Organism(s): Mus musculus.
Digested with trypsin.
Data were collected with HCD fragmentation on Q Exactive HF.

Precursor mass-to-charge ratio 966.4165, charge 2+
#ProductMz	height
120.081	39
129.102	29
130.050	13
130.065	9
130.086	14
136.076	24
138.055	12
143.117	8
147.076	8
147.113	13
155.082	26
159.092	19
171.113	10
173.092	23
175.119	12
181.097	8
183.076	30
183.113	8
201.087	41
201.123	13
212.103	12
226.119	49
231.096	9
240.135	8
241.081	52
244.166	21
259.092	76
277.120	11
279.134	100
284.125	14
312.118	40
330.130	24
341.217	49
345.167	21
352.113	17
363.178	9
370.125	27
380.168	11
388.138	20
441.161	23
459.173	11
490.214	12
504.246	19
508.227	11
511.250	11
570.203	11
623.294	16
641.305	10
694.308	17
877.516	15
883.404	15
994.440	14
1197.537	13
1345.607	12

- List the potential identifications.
  EAEEEFWQNQHPQPY
Conf.: 99%
Lower-ranked matches: n/a

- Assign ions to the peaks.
  120.081 imm. F
136.076 imm. Y
159.092 imm. W
173.092 a2
183.076 b2-H2O
201.087 b2
279.134 y2
312.118 b3-H2O
330.130 b3
363.178 internal QHP
370.125 internal EEE-H2O
380.168 internal NQH
388.138 internal EEE
441.161 b4-H2O
459.173 b4
504.246 y4
508.227 internal QNQH
570.203 b5-H2O
641.305 y5
883.404 y7
994.440 y8-NH3
1197.537 y9

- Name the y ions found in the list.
  y2, y4, y5, y7 and y9.